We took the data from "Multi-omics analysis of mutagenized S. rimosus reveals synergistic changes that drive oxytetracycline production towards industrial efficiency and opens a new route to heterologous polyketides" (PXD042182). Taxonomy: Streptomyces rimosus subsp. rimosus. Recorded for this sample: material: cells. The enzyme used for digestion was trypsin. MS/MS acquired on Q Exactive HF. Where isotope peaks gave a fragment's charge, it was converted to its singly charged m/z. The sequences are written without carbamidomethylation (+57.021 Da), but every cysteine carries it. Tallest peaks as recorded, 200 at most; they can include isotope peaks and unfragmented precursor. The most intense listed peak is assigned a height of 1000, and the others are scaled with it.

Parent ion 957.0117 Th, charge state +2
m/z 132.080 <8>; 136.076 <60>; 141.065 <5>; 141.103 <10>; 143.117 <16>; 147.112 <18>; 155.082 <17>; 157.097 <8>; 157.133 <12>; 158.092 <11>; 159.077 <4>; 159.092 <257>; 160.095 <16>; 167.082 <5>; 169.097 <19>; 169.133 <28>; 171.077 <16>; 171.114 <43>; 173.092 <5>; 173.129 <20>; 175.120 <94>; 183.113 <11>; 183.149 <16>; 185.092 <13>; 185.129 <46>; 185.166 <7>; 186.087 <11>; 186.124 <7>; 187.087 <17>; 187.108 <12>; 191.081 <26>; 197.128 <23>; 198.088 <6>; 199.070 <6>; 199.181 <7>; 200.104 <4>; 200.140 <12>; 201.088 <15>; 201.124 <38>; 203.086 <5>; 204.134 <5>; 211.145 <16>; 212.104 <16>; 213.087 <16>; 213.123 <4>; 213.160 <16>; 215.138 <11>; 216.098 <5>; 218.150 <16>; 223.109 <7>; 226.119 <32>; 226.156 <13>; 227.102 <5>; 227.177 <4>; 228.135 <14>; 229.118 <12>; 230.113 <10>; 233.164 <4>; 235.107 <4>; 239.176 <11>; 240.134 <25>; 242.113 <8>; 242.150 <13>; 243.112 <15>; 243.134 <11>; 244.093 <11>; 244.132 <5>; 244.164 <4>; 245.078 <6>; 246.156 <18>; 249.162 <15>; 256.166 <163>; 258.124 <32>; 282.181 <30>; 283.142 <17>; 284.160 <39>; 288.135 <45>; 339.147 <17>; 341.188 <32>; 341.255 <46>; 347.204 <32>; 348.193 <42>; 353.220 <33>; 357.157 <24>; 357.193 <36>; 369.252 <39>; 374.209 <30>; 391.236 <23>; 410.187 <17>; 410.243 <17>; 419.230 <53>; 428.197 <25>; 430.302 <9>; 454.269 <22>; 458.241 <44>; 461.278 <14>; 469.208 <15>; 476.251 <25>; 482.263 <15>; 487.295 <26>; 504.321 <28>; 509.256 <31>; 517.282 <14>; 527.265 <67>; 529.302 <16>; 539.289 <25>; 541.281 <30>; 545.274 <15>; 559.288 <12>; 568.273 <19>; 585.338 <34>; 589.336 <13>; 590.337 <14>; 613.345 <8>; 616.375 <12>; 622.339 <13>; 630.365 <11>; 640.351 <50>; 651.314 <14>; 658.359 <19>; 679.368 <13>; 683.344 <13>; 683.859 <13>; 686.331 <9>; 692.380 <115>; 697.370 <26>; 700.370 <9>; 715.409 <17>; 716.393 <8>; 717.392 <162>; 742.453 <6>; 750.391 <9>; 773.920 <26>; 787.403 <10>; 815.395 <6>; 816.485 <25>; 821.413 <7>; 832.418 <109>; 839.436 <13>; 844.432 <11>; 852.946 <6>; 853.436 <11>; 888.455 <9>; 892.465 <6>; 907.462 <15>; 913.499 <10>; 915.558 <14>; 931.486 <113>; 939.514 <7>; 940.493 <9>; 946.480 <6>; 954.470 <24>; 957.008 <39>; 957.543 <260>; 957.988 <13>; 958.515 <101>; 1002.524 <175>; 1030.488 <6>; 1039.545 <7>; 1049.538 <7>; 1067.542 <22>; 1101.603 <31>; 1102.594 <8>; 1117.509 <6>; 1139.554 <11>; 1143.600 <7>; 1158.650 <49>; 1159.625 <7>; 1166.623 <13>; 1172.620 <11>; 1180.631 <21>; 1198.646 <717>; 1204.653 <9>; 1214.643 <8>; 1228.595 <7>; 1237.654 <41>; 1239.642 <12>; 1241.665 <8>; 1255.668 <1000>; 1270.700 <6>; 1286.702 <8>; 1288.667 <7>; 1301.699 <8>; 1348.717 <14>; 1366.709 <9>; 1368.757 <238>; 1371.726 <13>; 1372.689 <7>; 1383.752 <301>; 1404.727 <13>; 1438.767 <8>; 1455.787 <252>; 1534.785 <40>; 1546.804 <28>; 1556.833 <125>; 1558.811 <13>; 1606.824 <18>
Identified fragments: a(2) (143.117) | internal-GP (155.082) | y(1)-NH3 (158.092) | Imm-W (159.092) | Imm-W+i (160.095) | internal-PV-CO (169.133) | b(2) (171.114) | internal-TA (173.092) | internal-SL-CO (173.129) | y(1) (175.120) | internal-SL-H2O (183.113) | internal-PV (197.128) | internal-SL (201.124) | internal-LE-CO (215.138) | internal-DQ-CO (216.098) | internal-QL (242.150) | internal-LE (243.134) | internal-DQ (244.093) | y(2) (246.156) | internal-AW (258.124) | internal-WT (288.135) | y(3) (347.204) | b(3) (357.193) | b(4) (458.241) | y(4) (476.251) | internal-PVAVD (482.263) | a(5) (517.282) | b(5)-H2O (527.265) | b(5) (545.274) | y(5) (589.336) | a(6) (630.365) | b(6)-H2O (640.351) | b(6) (658.359) | b(7)-H2O (697.370) | y(6)-NH3 (700.370) | y(6) (717.392) | y(7)-NH3 (815.395) | y(7) (832.418) | y(8) (931.486) | precursor^2 (957.008) | y(9) (1002.524) | y(10) (1101.603) | y(11)-H2O (1180.631) | y(11) (1198.646) | y(12)-H2O (1237.654) | y(12) (1255.668) | y(13) (1368.757) | y(14)-NH3 (1438.767) | y(14) (1455.787) | y(15) (1556.833)
ID: VAWTSLGPVAVDQLETAR
Estimated probability: 99%
Modifications: none | Chemical formula: C85H137N23O27 | Monoisotopic mass: 1912.0054 Da | Precursor error: +1.8 ppm | Cleavages seen: 16 of 17 | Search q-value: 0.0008 | Source protein: 2,3,4,5-tetrahydropyridine-2,6-dicarboxylate N-succinyltransferase (dapD, A0ABY3Z979) | Residues: 136-153 | Protein's organism: Streptomyces rimosus | Order not fixed by the main ion series: V1-A2